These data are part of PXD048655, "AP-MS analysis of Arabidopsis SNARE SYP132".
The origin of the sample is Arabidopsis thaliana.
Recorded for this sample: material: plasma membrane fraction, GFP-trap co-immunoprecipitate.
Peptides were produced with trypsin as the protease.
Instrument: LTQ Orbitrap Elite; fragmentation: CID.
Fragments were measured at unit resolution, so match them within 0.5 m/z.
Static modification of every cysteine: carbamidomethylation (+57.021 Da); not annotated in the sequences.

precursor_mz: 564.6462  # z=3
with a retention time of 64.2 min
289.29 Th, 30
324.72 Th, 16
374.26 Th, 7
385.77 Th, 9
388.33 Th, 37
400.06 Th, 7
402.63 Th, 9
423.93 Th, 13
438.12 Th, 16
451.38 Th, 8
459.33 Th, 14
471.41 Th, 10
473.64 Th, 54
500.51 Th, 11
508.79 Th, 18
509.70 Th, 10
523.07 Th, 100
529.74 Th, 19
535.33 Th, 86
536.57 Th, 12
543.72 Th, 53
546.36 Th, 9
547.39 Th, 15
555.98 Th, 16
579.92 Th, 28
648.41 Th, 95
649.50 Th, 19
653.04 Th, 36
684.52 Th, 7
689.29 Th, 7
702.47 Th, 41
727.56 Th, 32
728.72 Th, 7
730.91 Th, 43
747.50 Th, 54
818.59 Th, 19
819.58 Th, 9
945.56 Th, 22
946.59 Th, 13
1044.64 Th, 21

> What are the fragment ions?
mz,ion
289.29,y3 +GGR
388.33,y4 +V
535.33,y5 +M(+15.99)
648.41,y6 +I
324.72,y6++
747.50,y7 +V
374.26,y7++
818.59,y8 +A
727.56,b6
438.12,b7++ +F
945.56,b8 +A
473.64,b8++
1044.64,b9 +V
523.07,b9++
653.04,b11++ +IM(+15.99)
702.47,b12++ +V
730.91,b13++ +G
649.50,y6 13C
728.72,b6 13C
819.58,y8 13C
946.59,b8 13C

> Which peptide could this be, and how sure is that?
AKREEIFAVIM(+15.99)VGGR [high, 99%]